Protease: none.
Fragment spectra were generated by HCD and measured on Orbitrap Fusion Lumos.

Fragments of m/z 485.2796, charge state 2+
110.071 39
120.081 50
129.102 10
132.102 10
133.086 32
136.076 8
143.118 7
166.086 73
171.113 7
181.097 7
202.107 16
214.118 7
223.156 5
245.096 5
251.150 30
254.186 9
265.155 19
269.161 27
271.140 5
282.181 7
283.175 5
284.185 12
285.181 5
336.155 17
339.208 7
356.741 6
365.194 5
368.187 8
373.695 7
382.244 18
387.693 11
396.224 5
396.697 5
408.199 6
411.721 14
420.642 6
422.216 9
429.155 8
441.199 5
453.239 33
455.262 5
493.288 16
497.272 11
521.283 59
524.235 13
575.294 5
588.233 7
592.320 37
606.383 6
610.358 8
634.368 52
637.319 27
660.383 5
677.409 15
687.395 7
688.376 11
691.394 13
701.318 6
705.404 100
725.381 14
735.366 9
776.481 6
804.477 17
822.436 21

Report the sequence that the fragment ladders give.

The neutral mass of the precursor (m/z 485.2796, 2+) is 968.545 Da.

b series (read from the N-terminus; start 1.007, a proton):
b2 251.150: +250.143 = a gap that may be H + L/I (this step gives no order)
b3 365.194: +114.044 = N
b4 422.216: +57.022 = G
b5 521.283: +99.067 = V
b6 634.368: +113.085 = L/I
b7 705.404: +71.036 = A
b8 804.477: +99.073 = V
Last b ion to MH+ minus water: 147.06 = F

Sequence with mass gaps: <gap 250.143>NGVLAVF. L = Leu or Ile.

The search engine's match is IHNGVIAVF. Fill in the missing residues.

IH accounts for the 250.143 gap (calc. 250.143).
Its calculated mass is 968.544 Da, and the precursor gives 968.545.

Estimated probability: 99%
Fragment annotation: 110.071 (H immonium), 120.081 (F immonium), 143.118 (internal-AV-CO), 166.086 (y1+), 171.113 (internal-AV), 223.156 (a2+), 251.150 (b2+), 265.155 (y2+), 271.140 (internal-NGV), 365.194 (b3+), 408.199 (internal-HNGV), 422.216 (b4+), 493.288 (a5+), 521.283 (b5+), 634.368 (b6+), 677.409 (a7+), 687.395 (b7-H2O+), 688.376 (b7-NH3+), 705.404 (b7+), 776.481 (a8+), 804.477 (b8+)